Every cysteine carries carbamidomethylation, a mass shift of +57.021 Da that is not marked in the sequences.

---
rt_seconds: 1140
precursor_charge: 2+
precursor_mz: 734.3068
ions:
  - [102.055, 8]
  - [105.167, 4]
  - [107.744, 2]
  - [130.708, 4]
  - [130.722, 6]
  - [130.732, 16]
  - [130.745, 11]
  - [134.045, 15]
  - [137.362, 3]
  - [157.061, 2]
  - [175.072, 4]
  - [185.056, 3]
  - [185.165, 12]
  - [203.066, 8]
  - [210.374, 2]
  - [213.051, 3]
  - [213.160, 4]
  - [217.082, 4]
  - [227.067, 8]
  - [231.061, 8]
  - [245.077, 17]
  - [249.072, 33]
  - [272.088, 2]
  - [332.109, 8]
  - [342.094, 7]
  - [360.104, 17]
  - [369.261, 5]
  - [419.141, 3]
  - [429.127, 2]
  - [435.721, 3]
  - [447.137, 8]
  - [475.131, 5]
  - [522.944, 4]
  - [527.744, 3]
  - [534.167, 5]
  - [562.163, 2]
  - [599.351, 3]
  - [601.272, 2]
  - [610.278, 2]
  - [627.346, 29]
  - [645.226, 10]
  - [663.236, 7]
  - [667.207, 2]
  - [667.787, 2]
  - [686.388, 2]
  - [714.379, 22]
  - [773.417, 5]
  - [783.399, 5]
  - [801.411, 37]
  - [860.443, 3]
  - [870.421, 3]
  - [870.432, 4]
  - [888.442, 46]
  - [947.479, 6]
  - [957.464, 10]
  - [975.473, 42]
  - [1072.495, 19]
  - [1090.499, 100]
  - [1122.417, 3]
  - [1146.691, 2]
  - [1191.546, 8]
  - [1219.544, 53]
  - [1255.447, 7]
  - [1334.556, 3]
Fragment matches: {"y1 +D": 134.045, "y2 +D": 249.072, "y6": 667.207, "y11": 1255.447, "b2 +LV": 213.160, "b3 +R": 369.261, "b5 +EE": 627.346, "b6 +S": 714.379, "b7 +S": 801.411, "b8 +S": 888.442, "b9 +S": 975.473, "b10 +D": 1090.499, "b11 +E": 1219.544, "b11++": 610.278, "b12++ +D": 667.787, "y2-H2O": 231.061, "y3-H2O": 360.104, "y4-H2O": 475.131, "y5-H2O": 562.163, "b7-H2O": 783.399, "b8-H2O": 870.432, "b8-H2O++": 435.721, "b9-H2O": 957.464, "b10-H2O": 1072.495, "b11-H2O++": 601.272, "a2": 185.165, "a5": 599.351, "a6": 686.388, "a7": 773.417, "a8": 860.443, "a9": 947.479, "a11": 1191.546, "int. SS-H2O": 157.061, "int. SS": 175.072, "int. SD-H2O": 185.056, "int. SD": 203.066, "int. ES": 217.082, "int. DE-H2O": 227.067, "int. DE": 245.077, "int. SDE": 332.109, "int. SSDE": 419.141, "int. SDED": 447.137, "immonium E": 102.055}
Likeliest peptide: LVREESSSSDEDD
ID confidence: confident
PTMs: none; Calculated mass: 1466.6009 Da; Share of listed intensity explained: 85%; Measured neutral mass: 1466.599 Da; Residues whose order the peaks leave open: L1-V2

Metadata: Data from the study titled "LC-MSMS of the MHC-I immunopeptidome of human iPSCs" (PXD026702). The sample material stems from Homo sapiens. Experimental condition: strain: Fibro-iPSC; material: cells; treatment: untreated; extract: MHC class I immunoprecipitation (W6/32). The analysis was done without digesting the sample with a protease. The measurements were made on Q Exactive HF.